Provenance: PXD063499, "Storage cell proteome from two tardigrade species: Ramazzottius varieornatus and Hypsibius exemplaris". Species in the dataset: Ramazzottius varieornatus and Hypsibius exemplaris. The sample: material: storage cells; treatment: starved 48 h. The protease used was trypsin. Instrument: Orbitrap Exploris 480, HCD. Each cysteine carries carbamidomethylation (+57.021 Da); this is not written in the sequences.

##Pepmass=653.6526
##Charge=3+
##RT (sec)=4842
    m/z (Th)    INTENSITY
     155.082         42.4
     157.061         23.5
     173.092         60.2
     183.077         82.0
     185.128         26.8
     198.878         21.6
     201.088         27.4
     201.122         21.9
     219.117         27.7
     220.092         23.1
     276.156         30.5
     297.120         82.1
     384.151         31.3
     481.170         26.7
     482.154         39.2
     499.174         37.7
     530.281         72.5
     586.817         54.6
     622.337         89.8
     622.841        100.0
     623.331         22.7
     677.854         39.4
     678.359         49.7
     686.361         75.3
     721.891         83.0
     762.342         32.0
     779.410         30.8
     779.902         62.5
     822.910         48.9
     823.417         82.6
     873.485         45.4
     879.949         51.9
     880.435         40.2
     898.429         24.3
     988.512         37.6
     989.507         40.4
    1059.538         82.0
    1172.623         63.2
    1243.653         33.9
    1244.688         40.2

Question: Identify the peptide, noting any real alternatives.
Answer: EANSDAQAIADAVRGDVEK (confidence 99%)

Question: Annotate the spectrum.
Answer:
- 622.841: y12(2+) isotope
- 622.337: y12(2+)
- 721.891: y14(2+)
- 823.417: y16(2+) isotope
- 297.120: b3-H2O
- 183.077: b2-H2O
- 1059.538: y10
- 686.361: y13(2+)
- 530.281: y10(2+)
- 1172.623: y11
- 173.092: a2
- 586.817: y11(2+)
- 879.949: y17(2+)
- 678.359: y13-NH3(2+) isotope
- 822.910: y16(2+)
- 873.485: y8
- 989.507: y9 isotope
- 677.854: y13-NH3(2+)
- 499.174: b5-H2O
- 988.512: y9
- 1243.653: y12
- 384.151: b4-H2O
- 779.410: y15(2+)
- 276.156: y2
- 201.088: b2
- 185.128: internal AI

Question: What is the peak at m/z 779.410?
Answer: The identity of the m/z 779.410 peak is y15(2+): the last 15 residues (DAQAIADAVRGDVEK), charge 2+.

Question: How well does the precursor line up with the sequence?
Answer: The deviation from the calculated m/z of 653.6520 is +0.9 ppm.

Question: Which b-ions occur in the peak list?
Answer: b2.